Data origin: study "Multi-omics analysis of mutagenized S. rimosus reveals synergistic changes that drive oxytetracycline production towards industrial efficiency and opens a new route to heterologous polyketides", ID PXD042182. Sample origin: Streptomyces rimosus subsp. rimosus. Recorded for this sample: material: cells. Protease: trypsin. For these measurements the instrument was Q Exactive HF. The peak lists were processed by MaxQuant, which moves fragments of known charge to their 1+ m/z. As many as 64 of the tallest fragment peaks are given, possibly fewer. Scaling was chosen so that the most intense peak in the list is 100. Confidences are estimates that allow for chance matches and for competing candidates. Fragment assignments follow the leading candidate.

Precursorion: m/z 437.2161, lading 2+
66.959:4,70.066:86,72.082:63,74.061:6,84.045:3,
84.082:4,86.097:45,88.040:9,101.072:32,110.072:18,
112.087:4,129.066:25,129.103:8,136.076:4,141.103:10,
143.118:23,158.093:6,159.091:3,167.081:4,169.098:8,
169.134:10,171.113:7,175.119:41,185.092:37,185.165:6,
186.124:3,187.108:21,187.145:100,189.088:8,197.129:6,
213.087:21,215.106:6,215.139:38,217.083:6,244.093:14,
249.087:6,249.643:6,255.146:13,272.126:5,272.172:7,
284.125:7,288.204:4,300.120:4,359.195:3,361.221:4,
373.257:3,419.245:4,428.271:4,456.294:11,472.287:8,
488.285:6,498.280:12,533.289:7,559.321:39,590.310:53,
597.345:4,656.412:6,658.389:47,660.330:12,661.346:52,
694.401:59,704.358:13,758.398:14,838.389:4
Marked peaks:
- y(1), 175.119
- y(2), 288.204
- y(3), 419.245
- y(4), 533.289
- y(5), 590.310
- y(6), 661.346
- y(7), 758.398
- b(2), 213.087
- b(3), 284.125
- y(1)-NH3, 158.093
- a(1), 88.040
- a(2), 185.092
- immonium P, 70.066
- immonium L/I, 86.097
- immonium R-NH3, 112.087
Peptide call: DPAGNMLR
P(correct): 0.99
Runners-up: none close
Mods: none
Molecular formula: C35H60N12O12S
Calculated monoisotopic mass: 872.4174 Da
Precursor mass error: +0.2 ppm
Explained intensity: 35%
Cleavages seen: 7 of 7
Protein: Glyoxalase-like domain protein (SRIMR7_16720, A0ABY3Z0H6)
Residues: 124-131
Protein's organism: Streptomyces rimosus
Order taken from the database: none